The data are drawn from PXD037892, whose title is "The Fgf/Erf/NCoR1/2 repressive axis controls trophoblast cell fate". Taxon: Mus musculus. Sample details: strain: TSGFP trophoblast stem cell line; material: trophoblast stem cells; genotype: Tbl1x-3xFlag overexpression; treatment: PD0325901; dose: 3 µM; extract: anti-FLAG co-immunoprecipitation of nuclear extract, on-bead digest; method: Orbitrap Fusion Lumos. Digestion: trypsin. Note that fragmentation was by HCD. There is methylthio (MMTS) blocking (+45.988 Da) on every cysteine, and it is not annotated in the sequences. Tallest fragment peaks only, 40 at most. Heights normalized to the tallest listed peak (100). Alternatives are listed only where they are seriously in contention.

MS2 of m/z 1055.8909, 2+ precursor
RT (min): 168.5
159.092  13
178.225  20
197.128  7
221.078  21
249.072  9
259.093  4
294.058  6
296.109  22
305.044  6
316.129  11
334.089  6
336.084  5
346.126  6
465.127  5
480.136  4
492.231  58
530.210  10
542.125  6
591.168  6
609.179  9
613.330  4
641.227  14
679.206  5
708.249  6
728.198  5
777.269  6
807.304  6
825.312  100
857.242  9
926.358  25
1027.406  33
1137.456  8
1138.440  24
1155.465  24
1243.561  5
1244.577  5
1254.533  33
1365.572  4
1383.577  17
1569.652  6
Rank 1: CVSGCWEVQTTPSCPVCK
Confidence in the match: confident, 99%
Elemental formula: C84H135N21O26S8 | Calculated mass: 2109.7653 Da | Precursor mass error: +0.9 ppm | Intensity explained: 88% | Bonds covered: 11 of 17 | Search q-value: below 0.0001 | Source protein: E3 ubiquitin-protein ligase TRIM35 (Trim35, Q8C006) | Species: Mus musculus | Stretches of unproven order: C1-V2, S3-C5, P12-S13, P15-V16, C17-K18
Annotated peaks:
296.109 → y2
492.231 → y4
641.227 → y5
825.312 → y7
926.358 → y8
1027.406 → y9
1155.465 → y10
1254.533 → y11
1383.577 → y12
1569.652 → y13
249.072 → b2
542.125 → b5
728.198 → b6
857.242 → b7
807.304 → y7-H2O
1137.456 → y10-H2O
1138.440 → y10-NH3
1365.572 → y12-H2O
221.078 → a2
197.128 → internal PV
294.058 → internal SGC
316.129 → internal WE
334.089 → internal PSC
336.084 → internal CW
346.126 → internal CPV
465.127 → internal CWE
480.136 → internal SGCW
530.210 → internal PSCPV
679.206 → internal PSCPVC
159.092 → imm. W